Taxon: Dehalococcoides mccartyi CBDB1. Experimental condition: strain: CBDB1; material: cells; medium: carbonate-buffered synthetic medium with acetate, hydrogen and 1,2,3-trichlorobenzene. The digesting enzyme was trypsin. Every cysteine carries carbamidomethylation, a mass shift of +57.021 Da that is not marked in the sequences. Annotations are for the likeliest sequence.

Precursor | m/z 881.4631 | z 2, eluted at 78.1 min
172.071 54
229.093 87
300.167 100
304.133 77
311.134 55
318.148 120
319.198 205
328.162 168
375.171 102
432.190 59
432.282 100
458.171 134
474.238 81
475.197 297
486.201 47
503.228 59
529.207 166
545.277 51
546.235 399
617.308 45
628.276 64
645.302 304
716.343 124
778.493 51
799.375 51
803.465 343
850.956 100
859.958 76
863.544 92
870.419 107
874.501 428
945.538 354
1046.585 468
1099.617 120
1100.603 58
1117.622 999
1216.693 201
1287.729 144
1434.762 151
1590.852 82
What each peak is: {"319.198": "y3 +TAK", "432.282": "y4 +I", "803.465": "y8", "874.501": "y9 +A", "945.538": "y10 +A", "1046.585": "y11 +T", "1117.622": "y12 +A", "1216.693": "y13 +V", "1287.729": "y14 +A", "1434.762": "y15 +M[Oxidation]", "1590.852": "y17 +GV", "172.071": "b1 +[Carbamyl]-Q", "229.093": "b2 +G", "328.162": "b3 +V", "475.197": "b4 +M[Oxidation]", "546.235": "b5 +A", "645.302": "b6 +V", "716.343": "b7 +A", "1099.617": "y12-H2O", "1100.603": "y12-NH3", "311.134": "b3-NH3", "458.171": "b4-NH3", "529.207": "b5-NH3", "628.276": "b6-NH3", "799.375": "b8-H2O", "870.419": "b9-H2O", "300.167": "a3", "617.308": "a6", "304.133": "internal GVM[Oxidation]", "318.148": "internal VM[Oxidation]A", "375.171": "internal GVM[Oxidation]A"}
Top hit: [Carbamyl]-QGVM[Oxidation]AVATAAGNTVITAK, 85%; alternatively something unlisted, 15%
Formula: C73H128N22O26S
Precursor error: +1.5 ppm
Intensity explained: 91%
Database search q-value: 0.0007
Source protein: Conserved domain protein (cbdbA1368, A0A916NZY3)
Residues: 241-258
Organism: Dehalococcoides mccartyi